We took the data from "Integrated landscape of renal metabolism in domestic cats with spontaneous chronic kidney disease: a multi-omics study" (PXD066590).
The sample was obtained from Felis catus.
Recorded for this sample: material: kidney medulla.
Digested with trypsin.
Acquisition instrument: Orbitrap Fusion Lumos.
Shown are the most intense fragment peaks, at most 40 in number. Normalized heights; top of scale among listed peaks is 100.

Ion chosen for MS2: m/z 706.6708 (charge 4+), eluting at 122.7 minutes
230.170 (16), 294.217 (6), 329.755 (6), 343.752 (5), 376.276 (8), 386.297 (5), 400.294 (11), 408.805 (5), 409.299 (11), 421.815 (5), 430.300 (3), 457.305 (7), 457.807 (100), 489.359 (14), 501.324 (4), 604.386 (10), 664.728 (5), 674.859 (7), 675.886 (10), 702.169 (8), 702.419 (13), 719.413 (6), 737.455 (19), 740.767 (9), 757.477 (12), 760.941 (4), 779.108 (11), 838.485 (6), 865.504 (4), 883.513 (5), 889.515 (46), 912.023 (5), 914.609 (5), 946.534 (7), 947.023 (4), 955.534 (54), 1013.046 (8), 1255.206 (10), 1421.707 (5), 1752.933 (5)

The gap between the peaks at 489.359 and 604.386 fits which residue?
gap=115.027; residue=aspartate (D); residue mass=115.027

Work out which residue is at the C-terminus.
It is lysine (K).

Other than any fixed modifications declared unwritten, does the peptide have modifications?
Yes, specifically a TMT 6/10/11-plex tag on the N-terminus, a TMT 6/10/11-plex tag on K1, deamidation on N4, a TMT 6/10/11-plex tag on K11 and a TMT 6/10/11-plex tag on K17.

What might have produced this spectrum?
{"(+229.16)-K(+229.16)VLN(+0.98)SFSDGLK(+229.16)NIDDLK(+229.16)": "very high, 99%"}

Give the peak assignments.
* 230.170 = cleaved tag
* 294.217 = b1(2+)
* 343.752 = b2(2+)
* 376.276 = y1
* 400.294 = b3(2+)
* 457.807 = b4(2+)
* 489.359 = y2
* 501.324 = b5(2+)
* 604.386 = y3
* 664.728 = b12(3+)
* 675.886 = b8(2+)
* 702.169 = prec-H2O(4+)
* 702.419 = b13(3+)
* 719.413 = y4
* 737.455 = y9(2+)
* 740.767 = b14(3+)
* 760.941 = b10(2+)
* 779.108 = b15(3+)
* 838.485 = y11(2+)
* 912.023 = y12(2+)
* 914.609 = b4
* 946.534 = y6
* 947.023 = y13-NH3(2+)
* 955.534 = y13(2+)
* 1013.046 = y14(2+)